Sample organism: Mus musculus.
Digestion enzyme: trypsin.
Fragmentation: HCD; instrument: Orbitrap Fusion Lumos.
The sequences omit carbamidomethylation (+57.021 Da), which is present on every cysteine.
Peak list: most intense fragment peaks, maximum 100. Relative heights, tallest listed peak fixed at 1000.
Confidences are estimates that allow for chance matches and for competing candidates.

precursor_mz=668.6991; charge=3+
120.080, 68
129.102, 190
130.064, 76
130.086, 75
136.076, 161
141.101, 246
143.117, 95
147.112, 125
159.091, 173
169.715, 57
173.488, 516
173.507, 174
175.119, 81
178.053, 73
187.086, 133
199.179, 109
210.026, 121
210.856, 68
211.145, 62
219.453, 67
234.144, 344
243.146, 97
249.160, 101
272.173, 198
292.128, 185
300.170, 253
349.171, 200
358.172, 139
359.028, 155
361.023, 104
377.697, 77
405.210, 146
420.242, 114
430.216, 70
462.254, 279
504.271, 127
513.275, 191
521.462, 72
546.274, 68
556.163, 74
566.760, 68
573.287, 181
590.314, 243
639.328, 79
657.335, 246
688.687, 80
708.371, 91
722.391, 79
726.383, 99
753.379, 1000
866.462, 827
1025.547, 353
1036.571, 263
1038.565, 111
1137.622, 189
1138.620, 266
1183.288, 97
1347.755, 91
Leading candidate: LWNKDPLTGILYQIN(deam)SK (very high, 99%)
Monoisotopic mass: 2003.0728 Da
Mass error: +1.3 ppm
Explained intensity: 67%
Backbone bonds with an ion: 13 of 16
Protein match: Macrophage mannose receptor 1 (Mrc1, Q61830)
Location: 219-235
Protein's organism: Mus musculus
Order taken from the database: L1-W2, N3-D5
Labelled peaks:
y1-H2O	129.102
y1-NH3	130.086
Y immonium	136.076
y1	147.112
W immonium	159.091
PL internal	211.145
y2	234.144
NK internal	243.146
a2	272.173
YQ internal	292.128
b2	300.170
y3	349.171
NKD internal	358.172
b6^2	377.697
LYQ internal	405.210
y4	462.254
b9-H2O^2	504.271
b9^2	513.275
y5-NH3	573.287
y5	590.314
b5-H2O	639.328
b5	657.335
y6	753.379
y7	866.462
b9	1025.547
y9	1036.571
y10	1137.622
b10	1138.620
y12	1347.755